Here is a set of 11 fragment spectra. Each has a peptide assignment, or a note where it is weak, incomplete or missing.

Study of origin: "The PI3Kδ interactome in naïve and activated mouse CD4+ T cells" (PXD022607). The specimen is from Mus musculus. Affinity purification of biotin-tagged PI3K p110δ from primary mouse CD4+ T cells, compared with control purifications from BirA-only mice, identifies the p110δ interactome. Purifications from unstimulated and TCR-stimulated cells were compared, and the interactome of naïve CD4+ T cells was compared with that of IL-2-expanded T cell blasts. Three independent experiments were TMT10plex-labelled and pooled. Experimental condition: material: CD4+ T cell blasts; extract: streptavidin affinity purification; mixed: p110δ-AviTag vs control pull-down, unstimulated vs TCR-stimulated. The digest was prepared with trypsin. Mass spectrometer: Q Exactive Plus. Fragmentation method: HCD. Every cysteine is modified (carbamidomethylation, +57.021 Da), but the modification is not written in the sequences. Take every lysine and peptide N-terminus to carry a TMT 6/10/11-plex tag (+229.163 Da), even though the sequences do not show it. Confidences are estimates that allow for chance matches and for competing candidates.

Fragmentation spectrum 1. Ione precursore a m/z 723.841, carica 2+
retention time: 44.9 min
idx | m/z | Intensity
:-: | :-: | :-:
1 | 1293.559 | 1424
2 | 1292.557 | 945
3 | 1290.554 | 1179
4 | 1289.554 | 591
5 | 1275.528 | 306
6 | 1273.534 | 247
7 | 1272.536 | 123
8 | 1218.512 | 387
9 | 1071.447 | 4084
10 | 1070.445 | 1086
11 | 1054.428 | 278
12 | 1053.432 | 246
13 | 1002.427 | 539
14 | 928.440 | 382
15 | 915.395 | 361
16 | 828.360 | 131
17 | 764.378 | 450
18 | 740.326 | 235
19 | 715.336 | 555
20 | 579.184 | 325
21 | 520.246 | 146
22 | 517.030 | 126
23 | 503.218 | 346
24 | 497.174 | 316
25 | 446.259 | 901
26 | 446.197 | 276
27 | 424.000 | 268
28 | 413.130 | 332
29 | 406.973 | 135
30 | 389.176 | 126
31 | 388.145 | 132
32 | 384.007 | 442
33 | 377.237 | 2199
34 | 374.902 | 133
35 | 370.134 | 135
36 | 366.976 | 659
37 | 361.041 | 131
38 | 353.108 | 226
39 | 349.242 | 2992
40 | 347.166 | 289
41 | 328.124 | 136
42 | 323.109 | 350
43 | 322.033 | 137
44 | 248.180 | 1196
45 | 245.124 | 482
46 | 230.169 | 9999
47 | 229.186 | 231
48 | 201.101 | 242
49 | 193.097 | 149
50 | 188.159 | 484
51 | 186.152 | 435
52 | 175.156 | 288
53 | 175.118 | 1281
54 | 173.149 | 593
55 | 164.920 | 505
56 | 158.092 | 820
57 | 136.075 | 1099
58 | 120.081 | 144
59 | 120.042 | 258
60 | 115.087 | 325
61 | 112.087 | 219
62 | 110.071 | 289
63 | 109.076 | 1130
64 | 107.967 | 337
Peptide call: FS[-18.0106]SSSGYGGGSSR
Probability correct: 0.55
Competing matches: FSS[-18.0106]SSGYGGGSSR, probability 0.10; FSSS[-18.0106]SGYGGGSSR, probability 0.10; FSSSS[-18.0106]GYGGGSSR, probability 0.10
Too few site-determining ions to place the modification firmly.
Organism: Homo sapiens
Peak identities under the best match:
112.087 imm(R-NH3)
120.081 imm(F)
136.075 imm(Y)
158.092 y1-NH3
175.118 y1
230.169 cleaved tag
245.124 y2-NH3
349.242 a1
377.237 b1
389.176 y4-NH3
446.197 y5-NH3
446.259 b2
503.218 y6-NH3
520.246 y6
740.326 y8
764.378 b6
1070.445 y12

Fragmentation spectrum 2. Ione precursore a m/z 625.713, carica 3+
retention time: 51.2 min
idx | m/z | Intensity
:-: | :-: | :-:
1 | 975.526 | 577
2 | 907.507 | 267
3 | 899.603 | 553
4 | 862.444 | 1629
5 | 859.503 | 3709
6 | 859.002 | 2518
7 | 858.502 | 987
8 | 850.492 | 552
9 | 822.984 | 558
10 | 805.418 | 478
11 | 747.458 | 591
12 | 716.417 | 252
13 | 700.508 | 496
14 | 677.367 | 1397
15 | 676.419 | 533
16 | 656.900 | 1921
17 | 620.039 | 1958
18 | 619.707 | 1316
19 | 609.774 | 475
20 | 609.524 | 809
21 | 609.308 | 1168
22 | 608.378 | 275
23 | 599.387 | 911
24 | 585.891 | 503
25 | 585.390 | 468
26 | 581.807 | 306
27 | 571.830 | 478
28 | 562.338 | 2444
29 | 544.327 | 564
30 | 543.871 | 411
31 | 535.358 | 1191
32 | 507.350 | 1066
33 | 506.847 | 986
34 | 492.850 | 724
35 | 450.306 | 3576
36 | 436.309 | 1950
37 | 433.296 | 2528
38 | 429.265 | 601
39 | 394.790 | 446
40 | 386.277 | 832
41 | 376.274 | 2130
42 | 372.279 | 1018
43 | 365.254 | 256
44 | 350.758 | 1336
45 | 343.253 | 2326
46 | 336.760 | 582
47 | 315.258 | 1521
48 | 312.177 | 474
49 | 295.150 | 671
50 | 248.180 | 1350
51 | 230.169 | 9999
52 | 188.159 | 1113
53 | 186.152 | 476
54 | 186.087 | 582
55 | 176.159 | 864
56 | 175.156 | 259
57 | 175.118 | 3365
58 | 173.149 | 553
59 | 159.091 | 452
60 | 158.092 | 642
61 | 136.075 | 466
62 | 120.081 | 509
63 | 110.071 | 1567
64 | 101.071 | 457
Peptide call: LKAQLGQDEGK selected as M+1
Probability correct: 0.99
Modified residues: only the fixed ones | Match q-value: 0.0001 | Organism: Mus musculus
Peak identities:
101.071 imm(Q)
230.169 cleaved tag
315.258 a1
343.253 b1
350.758 b2²⁺
376.274 y1
386.277 b3²⁺
433.296 y2
450.306 b4²⁺
506.847 b5²⁺
507.350 b5²⁺+i
535.358 b6²⁺
544.327 y3-H2O
562.338 y3
599.387 b7²⁺
619.707 prec-NH3³⁺
620.039 prec-NH3³⁺+i
656.900 b8²⁺
677.367 y4
700.508 b2
805.418 y5
862.444 y6
899.603 b4
975.526 y7

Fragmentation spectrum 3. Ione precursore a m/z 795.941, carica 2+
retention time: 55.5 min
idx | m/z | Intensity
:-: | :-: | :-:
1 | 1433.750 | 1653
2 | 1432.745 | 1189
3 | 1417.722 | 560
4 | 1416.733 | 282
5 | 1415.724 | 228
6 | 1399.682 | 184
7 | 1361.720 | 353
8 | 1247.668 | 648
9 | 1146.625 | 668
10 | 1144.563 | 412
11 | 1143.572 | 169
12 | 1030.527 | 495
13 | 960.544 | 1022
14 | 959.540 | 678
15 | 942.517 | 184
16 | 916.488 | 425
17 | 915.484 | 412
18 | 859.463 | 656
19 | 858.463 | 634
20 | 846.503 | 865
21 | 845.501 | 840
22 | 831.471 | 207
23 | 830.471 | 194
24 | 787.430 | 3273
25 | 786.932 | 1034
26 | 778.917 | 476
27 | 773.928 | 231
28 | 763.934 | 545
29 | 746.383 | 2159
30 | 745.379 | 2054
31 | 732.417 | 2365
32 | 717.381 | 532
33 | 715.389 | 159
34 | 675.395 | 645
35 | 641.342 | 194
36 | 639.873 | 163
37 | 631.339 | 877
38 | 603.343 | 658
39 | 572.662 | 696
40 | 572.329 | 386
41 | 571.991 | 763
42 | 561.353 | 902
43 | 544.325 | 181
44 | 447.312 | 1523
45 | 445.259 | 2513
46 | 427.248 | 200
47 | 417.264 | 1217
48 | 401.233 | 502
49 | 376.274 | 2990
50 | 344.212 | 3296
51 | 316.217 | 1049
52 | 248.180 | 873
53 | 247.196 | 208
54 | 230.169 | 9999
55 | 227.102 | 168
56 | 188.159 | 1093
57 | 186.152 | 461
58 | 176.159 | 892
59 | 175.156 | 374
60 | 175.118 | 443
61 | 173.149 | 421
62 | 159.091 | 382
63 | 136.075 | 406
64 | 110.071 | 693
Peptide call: NTWNLGNNAK selected as M+1
Probability correct: 0.99
Modified residues: only the fixed ones | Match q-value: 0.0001 | Organism: Mus musculus
Peak identities:
159.091 imm(W)
230.169 cleaved tag
316.217 a1
344.212 b1
376.274 y1
417.264 a2
427.248 b2-H2O
445.259 b2
447.312 y2
544.325 y3-NH3
561.353 y3
603.343 a3
631.339 b3
675.395 y4
715.389 y5-NH3
717.381 a4
732.417 y5
745.379 b4
746.383 b4+i
786.932 prec-NH3²⁺
787.430 prec-NH3²⁺+i
830.471 a5
831.471 a5+i
845.501 y6
846.503 y6+i
858.463 b5
859.463 b5+i
915.484 b6
916.488 b6+i
942.517 y7-NH3
959.540 y7
960.544 y7+i
1143.572 b8

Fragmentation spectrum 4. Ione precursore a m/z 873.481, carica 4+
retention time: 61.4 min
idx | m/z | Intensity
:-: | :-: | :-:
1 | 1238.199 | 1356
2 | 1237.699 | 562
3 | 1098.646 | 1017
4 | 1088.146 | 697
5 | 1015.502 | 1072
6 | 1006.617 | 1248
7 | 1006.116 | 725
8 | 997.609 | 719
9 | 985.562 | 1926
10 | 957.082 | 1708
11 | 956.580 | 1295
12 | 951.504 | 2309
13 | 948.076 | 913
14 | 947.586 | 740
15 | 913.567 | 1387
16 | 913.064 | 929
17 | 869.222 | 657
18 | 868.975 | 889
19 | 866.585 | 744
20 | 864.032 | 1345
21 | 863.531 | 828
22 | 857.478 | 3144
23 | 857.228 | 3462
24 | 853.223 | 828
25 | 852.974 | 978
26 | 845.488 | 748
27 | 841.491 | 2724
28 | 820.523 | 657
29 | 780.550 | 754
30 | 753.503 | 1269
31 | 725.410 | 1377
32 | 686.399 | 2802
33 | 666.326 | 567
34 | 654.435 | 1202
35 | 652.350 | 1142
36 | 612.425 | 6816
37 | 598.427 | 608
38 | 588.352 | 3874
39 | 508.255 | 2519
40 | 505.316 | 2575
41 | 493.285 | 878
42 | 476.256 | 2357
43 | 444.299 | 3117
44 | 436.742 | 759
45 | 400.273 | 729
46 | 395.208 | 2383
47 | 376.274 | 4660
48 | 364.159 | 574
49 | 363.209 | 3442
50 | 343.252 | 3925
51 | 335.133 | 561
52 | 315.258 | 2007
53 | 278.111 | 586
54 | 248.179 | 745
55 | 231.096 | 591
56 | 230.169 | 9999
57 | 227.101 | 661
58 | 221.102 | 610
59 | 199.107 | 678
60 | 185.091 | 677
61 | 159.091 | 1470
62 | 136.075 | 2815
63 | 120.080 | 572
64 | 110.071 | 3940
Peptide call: LTPLVLKPFGNSVSVYNGEPEHM[+15.9949]EK selected as M+2
Probability correct: 0.95
Modified residues: oxidation on M23 | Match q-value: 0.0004 | Organism: Mus musculus
Peak identities:
110.071 imm(H)
120.080 imm(F)
136.075 imm(Y)
199.107 int TP
227.101 int EP
230.169 cleaved tag
278.111 int YN
315.258 a1
335.133 int YNG
343.252 b1
363.209 y4-CH4SO²⁺
364.159 int PEH
376.274 y1
395.208 y4²⁺
444.299 b2
476.256 y6-CH4SO²⁺
505.316 y2
508.255 y6²⁺
588.352 y3-CH4SO
612.425 b7²⁺
652.350 y3
654.435 b4
725.410 y4-CH4SO
753.503 b5
780.550 int PLVLK
863.531 b12²⁺
864.032 b12²⁺+i
866.585 b6
913.064 b13²⁺
913.567 b13²⁺+i
948.076 b14-NH3²⁺
951.504 y6-CH4SO
956.580 b14²⁺
957.082 b14²⁺+i
997.609 b15-NH3²⁺
1006.116 b15²⁺
1006.617 b15²⁺+i
1015.502 y6
1237.699 b19²⁺
1238.199 b19²⁺+i

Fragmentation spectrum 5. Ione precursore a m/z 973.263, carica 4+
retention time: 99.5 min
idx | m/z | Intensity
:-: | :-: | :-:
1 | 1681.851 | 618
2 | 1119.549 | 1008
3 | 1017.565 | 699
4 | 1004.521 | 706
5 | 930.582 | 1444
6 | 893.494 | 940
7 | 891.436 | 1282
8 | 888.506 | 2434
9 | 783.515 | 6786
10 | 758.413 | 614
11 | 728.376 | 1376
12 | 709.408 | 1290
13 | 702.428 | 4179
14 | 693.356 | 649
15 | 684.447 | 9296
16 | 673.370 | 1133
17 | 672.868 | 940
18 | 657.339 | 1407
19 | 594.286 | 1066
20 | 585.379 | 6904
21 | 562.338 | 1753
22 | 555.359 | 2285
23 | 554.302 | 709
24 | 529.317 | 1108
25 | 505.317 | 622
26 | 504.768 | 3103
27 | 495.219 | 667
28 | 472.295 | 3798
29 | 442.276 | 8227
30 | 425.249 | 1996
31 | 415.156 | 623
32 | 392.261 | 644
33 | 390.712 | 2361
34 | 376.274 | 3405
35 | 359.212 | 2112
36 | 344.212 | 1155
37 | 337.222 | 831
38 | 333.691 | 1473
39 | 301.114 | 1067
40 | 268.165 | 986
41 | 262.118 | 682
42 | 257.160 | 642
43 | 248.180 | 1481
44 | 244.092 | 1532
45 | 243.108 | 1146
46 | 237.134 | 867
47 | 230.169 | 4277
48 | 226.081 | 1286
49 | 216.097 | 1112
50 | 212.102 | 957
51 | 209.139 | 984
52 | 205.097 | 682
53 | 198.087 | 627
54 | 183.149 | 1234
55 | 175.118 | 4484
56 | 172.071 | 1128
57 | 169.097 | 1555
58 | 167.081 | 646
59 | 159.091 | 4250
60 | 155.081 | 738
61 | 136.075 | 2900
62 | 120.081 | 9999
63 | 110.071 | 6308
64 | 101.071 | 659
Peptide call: ELIVVFGGGNEGIVDELHVYNTATNQWFIPAVR selected as M+3
Probability correct: 0.70
Competing matches: ELIVVFGGGNEGIVDELHVYN[+0.9840]TATNQWFIPAVR selected as M+2, probability 0.05; anything else, probability 0.25
A deamidated peptide is hard to tell from a heavier isotope of the unmodified one.
Peak identities under the best match:
101.071 imm(Q)
110.071 imm(H)
120.081 imm(F)
136.075 imm(Y)
159.091 imm(W)
169.097 int PA
172.071 int GN
175.118 y1
198.087 int NT-H2O
205.097 int FG
209.139 int HV-CO
216.097 int NT
226.081 int NE-H2O
230.169 cleaved tag
237.134 int HV
243.108 int NQ
244.092 int NE
257.160 y2-NH3
262.118 int FGG
268.165 int PAV
301.114 int GNE
359.212 b1
425.249 y4-NH3
442.276 y4
472.295 b2
495.219 int DELH
555.359 y5
585.379 b3
684.447 b4
702.428 y6
783.515 b5
888.506 y7
930.582 b6

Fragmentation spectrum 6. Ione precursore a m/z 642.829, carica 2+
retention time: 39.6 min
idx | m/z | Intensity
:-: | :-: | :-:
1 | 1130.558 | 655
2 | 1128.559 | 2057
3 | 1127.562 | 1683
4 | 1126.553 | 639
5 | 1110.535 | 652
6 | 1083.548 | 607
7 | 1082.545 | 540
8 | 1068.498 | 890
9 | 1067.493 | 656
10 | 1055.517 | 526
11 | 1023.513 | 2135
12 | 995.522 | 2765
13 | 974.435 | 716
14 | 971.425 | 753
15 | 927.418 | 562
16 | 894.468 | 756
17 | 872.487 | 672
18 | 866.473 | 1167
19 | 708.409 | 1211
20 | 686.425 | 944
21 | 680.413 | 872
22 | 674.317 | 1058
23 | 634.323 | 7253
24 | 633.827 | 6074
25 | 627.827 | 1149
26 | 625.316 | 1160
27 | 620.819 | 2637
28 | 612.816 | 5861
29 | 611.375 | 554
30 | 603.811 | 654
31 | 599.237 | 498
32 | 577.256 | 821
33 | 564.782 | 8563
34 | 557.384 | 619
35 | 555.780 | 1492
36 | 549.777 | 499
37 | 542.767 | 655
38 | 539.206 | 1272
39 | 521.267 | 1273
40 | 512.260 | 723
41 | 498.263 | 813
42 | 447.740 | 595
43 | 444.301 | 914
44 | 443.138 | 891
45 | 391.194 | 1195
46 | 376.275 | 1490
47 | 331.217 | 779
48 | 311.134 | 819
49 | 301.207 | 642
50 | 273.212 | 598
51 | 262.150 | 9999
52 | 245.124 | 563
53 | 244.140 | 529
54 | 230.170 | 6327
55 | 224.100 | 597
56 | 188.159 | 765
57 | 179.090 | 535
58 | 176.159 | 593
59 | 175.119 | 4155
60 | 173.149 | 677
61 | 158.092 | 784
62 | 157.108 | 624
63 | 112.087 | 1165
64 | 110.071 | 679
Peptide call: TLLEGEESR and a sodium ion in place of a proton (+21.982 Da), position not fixed by the fragments
Probability correct: 0.90
Organism: Homo sapiens
Peak identities:
112.087 imm(R-NH3)
157.108 y1-H2O
158.092 y1-NH3
175.119 y1
230.170 cleaved tag
244.140 y2-H2O
245.124 y2-NH3
262.150 y2
331.217 b1
391.194 y3
444.301 b2
557.384 b3
599.237 y5
633.827 prec-H2O²⁺
634.323 prec-NH3²⁺
686.425 b4
866.473 a6
894.468 b6
995.522 a7
1023.513 b7
1082.545 a8
1083.548 a8+i
1110.535 b8

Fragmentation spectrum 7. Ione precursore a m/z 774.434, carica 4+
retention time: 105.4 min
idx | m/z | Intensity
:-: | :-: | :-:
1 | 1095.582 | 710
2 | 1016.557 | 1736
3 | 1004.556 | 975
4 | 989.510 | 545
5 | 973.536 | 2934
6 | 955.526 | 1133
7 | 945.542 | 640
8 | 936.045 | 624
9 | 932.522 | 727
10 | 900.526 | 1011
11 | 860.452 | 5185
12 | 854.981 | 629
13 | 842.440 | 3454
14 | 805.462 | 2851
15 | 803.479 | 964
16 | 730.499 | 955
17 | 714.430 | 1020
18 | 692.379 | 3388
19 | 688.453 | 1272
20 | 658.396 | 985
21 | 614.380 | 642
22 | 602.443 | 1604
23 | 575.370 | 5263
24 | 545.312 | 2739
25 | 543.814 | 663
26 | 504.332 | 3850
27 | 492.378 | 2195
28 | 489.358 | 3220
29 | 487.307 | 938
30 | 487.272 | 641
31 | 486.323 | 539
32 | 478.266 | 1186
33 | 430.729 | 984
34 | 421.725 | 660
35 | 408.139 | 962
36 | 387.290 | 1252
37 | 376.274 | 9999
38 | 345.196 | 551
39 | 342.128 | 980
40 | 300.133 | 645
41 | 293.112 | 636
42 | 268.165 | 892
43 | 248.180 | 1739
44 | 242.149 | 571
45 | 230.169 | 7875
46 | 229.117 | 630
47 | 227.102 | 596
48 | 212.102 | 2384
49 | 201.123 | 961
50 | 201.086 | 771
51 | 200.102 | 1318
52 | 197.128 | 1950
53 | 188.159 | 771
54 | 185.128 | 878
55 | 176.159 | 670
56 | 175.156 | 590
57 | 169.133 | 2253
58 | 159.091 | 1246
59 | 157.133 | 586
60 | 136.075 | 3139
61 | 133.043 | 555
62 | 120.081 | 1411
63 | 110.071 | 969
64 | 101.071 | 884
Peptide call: SLDLDSIIDAVRTQYELIAQ[+0.9840]RSK selected as M+1
Probability correct: 0.40
Competing matches: SLDLDSIIDAVRTQ[+0.9840]YELIAQRSK selected as M+1, probability 0.35; SLDLDSIIDAVRTQYELIAQRSK selected as M+2, probability 0.15
A deamidated peptide is hard to tell from a heavier isotope of the unmodified one.
Peak identities under the best match:
101.071 imm(Q)
136.075 imm(Y)
230.169 cleaved tag
376.274 y1
545.312 b3
658.396 b4
842.440 b6-H2O
860.452 b6
945.542 a7
955.526 b7-H2O
973.536 b7
1004.556 y15²⁺

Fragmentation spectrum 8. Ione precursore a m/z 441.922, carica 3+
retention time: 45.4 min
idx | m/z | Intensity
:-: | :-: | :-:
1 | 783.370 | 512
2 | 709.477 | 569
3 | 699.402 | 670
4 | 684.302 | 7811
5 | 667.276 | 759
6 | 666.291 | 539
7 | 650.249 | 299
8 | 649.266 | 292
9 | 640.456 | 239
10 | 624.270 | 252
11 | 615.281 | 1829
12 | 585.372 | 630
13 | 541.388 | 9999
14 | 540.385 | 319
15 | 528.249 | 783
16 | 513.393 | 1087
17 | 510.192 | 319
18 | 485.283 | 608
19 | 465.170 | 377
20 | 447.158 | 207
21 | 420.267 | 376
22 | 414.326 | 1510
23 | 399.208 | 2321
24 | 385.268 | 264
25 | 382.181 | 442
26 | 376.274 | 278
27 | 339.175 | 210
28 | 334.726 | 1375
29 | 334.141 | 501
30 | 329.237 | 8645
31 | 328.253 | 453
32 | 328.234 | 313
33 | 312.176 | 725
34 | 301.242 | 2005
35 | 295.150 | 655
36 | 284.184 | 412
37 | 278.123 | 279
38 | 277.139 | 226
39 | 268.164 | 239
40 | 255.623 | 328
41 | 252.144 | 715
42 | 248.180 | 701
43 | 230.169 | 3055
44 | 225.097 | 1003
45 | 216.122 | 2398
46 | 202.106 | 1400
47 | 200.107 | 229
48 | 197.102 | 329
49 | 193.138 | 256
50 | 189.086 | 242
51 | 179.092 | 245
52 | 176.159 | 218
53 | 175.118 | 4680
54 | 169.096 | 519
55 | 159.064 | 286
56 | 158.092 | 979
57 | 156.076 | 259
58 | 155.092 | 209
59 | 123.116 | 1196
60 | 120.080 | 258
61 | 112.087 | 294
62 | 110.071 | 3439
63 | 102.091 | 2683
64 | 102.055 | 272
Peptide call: no confident match

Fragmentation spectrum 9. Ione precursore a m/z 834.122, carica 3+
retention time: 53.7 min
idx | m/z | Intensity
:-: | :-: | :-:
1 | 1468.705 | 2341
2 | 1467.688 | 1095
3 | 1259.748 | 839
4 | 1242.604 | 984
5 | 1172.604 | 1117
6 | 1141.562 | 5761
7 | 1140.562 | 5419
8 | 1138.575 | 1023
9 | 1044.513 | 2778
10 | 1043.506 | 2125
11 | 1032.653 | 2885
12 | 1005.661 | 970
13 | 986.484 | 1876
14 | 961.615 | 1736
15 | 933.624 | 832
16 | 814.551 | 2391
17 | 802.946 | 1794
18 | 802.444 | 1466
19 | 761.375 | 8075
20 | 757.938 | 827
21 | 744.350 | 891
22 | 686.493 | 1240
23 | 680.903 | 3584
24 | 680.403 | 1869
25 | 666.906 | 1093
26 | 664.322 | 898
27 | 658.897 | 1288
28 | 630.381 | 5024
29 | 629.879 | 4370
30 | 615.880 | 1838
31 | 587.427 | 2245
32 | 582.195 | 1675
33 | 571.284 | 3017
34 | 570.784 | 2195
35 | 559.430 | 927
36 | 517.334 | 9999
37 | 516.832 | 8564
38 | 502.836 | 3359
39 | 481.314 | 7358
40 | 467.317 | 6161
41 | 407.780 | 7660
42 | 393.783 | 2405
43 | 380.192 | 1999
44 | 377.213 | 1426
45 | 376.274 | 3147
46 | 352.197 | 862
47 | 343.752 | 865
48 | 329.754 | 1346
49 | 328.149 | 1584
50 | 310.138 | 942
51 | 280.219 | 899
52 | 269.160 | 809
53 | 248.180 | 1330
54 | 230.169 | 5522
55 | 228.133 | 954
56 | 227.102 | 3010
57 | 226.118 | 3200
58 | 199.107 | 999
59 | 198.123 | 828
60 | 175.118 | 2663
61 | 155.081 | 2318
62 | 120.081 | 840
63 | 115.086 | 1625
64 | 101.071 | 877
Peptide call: KVQFAPETPGPQPSAETTR selected as M+1
Probability correct: 0.99
Modified residues: only the fixed ones | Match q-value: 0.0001 | Organism: Mus musculus
Peak identities:
101.071 imm(Q)
120.081 imm(F)
155.081 int PG
175.118 y1
198.123 int PQ-CO
199.107 int TP
226.118 int PQ
227.102 int PE
228.133 int VQ
230.169 cleaved tag
310.138 int PET-H2O
328.149 int PET
343.752 b2²⁺
377.213 y3
380.192 int PGPQ
407.780 b3²⁺
481.314 b4²⁺
516.832 b5²⁺
517.334 b5²⁺+i
559.430 a1
570.784 y11²⁺
571.284 y11²⁺+i
587.427 b1
629.879 b7²⁺
630.381 b7²⁺+i
664.322 y6
680.403 b8²⁺
680.903 b8²⁺+i
686.493 b2
744.350 y7-NH3
761.375 y7
814.551 b3
933.624 a4
961.615 b4
986.484 y9
1032.653 b5
1043.506 y10
1044.513 y10+i
1140.562 y11
1141.562 y11+i
1467.688 y14

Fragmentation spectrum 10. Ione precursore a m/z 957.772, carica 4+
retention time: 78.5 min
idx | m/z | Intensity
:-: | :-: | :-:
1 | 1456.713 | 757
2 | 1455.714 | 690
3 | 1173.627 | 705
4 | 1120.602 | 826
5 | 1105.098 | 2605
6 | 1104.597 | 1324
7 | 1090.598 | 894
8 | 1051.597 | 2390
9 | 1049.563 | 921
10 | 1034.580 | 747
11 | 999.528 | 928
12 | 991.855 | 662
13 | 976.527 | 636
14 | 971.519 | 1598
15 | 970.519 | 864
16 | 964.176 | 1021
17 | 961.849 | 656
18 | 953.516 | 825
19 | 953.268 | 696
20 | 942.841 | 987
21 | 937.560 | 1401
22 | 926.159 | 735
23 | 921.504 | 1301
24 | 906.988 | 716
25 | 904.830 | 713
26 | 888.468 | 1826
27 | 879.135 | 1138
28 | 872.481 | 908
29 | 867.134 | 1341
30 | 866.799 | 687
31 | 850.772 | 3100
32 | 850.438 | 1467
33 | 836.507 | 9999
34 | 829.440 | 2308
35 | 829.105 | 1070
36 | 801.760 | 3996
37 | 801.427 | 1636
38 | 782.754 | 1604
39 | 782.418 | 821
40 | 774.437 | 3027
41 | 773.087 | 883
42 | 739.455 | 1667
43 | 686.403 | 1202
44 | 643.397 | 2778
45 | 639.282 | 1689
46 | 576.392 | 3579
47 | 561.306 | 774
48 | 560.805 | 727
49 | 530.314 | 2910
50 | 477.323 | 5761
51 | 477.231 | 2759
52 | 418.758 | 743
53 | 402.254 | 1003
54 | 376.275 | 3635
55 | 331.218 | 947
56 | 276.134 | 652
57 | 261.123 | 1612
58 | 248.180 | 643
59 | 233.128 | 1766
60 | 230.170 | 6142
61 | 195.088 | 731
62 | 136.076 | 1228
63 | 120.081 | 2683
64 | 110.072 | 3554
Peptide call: TAQIMFQAYGDKQGPLHGM[+15.9949]LINTPYVTK selected as M+2
Probability correct: 0.95
Modified residues: oxidation on M19 | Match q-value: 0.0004 | Organism: Mus musculus
Peak identities:
110.072 imm(H)
120.081 imm(F)
136.076 imm(Y)
195.088 int HG
230.170 cleaved tag
233.128 int PY-CO
261.123 int PY
276.134 int FQ
331.218 b1
376.275 y1
402.254 b2
418.758 y5²⁺
477.323 y2
530.314 b3
576.392 y3
643.397 b4
739.455 y4
774.437 b5
782.418 b17³⁺
782.754 b17³⁺+i
801.427 b18³⁺
801.760 b18³⁺+i
836.507 y5
850.438 b19³⁺
850.772 b19³⁺+i
906.988 b12²⁺
921.504 b6
937.560 y6
999.528 b14²⁺
1034.580 y7-NH3
1049.563 b7
1051.597 y7
1104.597 b16²⁺
1105.098 b16²⁺+i
1120.602 b8
1455.714 b11
1456.713 b11+i

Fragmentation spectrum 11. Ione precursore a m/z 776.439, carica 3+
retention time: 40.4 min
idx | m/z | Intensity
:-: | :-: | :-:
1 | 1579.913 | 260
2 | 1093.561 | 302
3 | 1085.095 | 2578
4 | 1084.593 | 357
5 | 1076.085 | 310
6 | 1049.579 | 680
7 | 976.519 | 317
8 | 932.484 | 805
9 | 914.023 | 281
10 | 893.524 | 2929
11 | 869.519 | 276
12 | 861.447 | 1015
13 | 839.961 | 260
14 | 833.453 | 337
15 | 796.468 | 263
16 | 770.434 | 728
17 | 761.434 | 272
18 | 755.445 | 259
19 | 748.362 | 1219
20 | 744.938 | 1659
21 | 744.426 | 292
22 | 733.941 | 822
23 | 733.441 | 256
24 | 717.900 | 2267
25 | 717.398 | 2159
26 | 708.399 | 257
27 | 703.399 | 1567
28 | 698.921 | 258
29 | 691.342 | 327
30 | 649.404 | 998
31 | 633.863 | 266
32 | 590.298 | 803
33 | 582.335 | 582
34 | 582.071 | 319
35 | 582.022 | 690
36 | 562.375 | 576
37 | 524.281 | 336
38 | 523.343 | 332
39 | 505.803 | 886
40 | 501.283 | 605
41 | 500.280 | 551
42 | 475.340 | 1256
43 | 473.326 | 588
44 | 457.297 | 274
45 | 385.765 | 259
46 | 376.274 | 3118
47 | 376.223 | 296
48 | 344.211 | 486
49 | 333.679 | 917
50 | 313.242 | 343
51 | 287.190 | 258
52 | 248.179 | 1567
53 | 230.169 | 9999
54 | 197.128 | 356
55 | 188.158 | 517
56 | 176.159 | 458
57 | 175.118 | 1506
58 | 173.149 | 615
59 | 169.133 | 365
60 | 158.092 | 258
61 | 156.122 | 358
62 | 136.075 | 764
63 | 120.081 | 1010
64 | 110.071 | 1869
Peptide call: GSSETGLAGSKPFSSVK selected as M+1
Probability correct: 0.99
Modified residues: only the fixed ones | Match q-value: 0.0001 | Organism: Mus musculus
Peak identities:
120.081 imm(F)
230.169 cleaved tag
287.190 b1
376.274 y1
475.340 y2
562.375 y3
590.298 b4
649.404 y4
691.342 b5
708.399 b11-H2O²⁺
717.398 b11²⁺
717.900 b11²⁺+i
733.441 y10²⁺
733.941 y10²⁺+i
748.362 b6
770.434 prec-NH3³⁺
796.468 y5
833.453 a7
861.447 b7
893.524 y6
932.484 b8